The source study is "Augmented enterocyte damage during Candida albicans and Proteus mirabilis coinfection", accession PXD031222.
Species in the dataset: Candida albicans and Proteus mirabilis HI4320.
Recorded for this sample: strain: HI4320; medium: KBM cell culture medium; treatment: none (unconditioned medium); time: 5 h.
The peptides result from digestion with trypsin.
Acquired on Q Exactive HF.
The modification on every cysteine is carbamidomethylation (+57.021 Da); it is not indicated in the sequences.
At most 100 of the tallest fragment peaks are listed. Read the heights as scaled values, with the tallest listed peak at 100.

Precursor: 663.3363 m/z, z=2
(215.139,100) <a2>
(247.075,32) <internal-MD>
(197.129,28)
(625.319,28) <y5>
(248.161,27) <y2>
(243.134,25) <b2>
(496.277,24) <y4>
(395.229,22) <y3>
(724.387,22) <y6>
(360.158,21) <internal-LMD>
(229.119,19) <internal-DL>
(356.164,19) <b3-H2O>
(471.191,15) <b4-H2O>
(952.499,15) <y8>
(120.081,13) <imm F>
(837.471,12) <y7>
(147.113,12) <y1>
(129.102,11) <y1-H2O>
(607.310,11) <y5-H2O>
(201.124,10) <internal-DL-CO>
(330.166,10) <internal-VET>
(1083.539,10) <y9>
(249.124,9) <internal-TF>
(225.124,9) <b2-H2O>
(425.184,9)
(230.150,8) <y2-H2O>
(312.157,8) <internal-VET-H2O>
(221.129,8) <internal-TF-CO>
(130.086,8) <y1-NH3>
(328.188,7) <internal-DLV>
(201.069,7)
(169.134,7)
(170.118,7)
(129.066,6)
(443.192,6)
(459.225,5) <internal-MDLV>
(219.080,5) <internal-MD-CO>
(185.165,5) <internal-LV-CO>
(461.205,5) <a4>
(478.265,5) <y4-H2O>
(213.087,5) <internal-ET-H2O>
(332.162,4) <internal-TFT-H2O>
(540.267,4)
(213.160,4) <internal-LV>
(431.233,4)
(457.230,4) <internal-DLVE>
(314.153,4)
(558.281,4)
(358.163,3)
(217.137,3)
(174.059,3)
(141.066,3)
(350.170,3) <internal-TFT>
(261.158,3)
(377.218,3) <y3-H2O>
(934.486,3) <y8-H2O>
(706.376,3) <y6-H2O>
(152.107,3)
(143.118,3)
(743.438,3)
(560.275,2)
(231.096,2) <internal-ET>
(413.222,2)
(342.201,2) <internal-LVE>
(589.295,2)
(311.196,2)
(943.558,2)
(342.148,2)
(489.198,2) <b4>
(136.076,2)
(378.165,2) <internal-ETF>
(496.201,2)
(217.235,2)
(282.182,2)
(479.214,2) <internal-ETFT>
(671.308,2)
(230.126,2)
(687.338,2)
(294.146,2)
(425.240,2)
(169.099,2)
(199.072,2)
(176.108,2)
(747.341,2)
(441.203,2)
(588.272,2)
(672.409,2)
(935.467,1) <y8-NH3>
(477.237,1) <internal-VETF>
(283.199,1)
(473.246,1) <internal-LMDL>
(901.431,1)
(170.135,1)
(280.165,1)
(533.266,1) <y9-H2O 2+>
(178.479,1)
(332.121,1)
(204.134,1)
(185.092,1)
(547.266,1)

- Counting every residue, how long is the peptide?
  The peptide is 11 residues long.

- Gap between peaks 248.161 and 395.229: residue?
  For a gap of 147.068, the match is phenylalanine (F), with residue mass 147.068.

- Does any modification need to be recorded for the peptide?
  None.

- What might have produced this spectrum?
  ELMDLVETFTK - high